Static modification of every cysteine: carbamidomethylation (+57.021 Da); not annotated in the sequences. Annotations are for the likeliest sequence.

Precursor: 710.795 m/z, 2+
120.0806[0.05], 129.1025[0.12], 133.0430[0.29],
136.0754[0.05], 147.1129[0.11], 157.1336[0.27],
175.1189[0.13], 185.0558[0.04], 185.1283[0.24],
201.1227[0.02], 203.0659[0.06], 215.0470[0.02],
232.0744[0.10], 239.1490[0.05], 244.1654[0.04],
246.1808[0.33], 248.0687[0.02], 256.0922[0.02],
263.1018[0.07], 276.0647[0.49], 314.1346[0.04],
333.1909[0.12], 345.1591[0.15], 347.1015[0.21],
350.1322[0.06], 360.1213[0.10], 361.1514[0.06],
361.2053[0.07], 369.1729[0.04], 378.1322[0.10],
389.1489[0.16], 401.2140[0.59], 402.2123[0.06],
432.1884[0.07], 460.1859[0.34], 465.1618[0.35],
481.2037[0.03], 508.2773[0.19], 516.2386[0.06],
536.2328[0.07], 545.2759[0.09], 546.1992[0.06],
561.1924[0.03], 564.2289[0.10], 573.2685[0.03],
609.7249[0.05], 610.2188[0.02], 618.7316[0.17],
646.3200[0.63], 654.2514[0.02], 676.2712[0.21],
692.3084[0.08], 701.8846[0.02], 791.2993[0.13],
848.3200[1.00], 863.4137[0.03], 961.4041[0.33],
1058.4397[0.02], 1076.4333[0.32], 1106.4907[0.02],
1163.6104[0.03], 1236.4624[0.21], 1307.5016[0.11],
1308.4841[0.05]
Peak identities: y7 (848.3200); y3 (401.2140); int(CD) (276.0647); b4 (460.1859); y8 (961.4041); y9 (1076.4333); imm(C(cam)) (133.0430); a2 (157.1336); b2 (185.1283); y10 (1236.4624); int(ACD) (347.1015); y5 (676.2712); y10++ (618.7316); int(CDI) (389.1489); b3 (345.1591); y1 (175.1189); y6 (791.2993); y11 (1307.5016); int(AC) (232.0744); a5 (545.2759); a4 (432.1884); y4 (516.2386); y10-H2O++ (609.7249); y8++ (481.2037); b5 (573.2685); y11++ (654.2514); y10-NH3++ (610.2188); int(CD-CO) (248.0687)
Candidate sequences:
1. IACDIGDCDPER | almost certain
Mods: only the fixed ones
Elemental formula: C55H89N17O23S2
Matched intensity: 64%
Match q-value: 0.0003
Protein match: Cytosol aminopeptidase domain-containing protein (PSYICH_LOCUS10985, A0A9P0D4G5)
Protein positions: 248-259
Measured neutral mass: 1419.575 Da
Residues whose order the peaks leave open: P10-E11

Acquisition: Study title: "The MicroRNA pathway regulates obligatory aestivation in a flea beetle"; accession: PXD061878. The sample was obtained from Psylliodes chrysocephalus. Recorded for this sample: material: whole body, adult females (pool of 4). Digestion: trypsin. Instrument and fragmentation method: Q Exactive, HCD.